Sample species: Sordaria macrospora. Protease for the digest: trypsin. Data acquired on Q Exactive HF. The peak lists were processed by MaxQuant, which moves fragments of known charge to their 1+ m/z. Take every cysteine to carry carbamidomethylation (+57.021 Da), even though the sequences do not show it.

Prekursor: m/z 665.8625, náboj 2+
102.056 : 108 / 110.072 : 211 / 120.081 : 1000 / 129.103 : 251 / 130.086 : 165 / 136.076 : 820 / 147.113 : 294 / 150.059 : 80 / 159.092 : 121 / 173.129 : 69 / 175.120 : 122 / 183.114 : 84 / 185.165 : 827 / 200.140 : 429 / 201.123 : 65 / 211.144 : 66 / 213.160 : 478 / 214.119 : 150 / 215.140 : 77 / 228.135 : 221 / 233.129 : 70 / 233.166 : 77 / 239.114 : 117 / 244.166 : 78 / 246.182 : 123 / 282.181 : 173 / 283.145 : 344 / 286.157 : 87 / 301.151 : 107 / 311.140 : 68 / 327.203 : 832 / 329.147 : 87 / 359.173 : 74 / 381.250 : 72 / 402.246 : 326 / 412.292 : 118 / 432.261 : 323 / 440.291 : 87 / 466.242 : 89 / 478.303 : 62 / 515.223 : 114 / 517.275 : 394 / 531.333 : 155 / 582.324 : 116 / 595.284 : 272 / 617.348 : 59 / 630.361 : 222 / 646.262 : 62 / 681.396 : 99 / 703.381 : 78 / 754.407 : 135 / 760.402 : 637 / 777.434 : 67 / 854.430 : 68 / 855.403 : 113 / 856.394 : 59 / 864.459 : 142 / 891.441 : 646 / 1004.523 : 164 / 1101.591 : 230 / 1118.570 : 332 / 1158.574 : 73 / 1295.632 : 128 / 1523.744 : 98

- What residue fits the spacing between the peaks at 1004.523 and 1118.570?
  The distance between the peaks is 114.047, which fits the residue mass of asparagine (N), 114.043.

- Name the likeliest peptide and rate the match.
  LVNLMGGDVWVK
Certainty: 0.99

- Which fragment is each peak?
  - 147.113: y1
- 246.182: y2
- 432.261: y3
- 531.333: y4
- 703.381: y6
- 760.402: y7
- 891.441: y8
- 1004.523: y9
- 1118.570: y10
- 213.160: b2
- 327.203: b3
- 440.291: b4
- 129.103: y1-H2O
- 130.086: y1-NH3
- 185.165: a2
- 412.292: a4
- 329.147: internal GGDV
- 359.173: internal NLM
- 159.092: imm. W

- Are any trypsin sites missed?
  None were missed.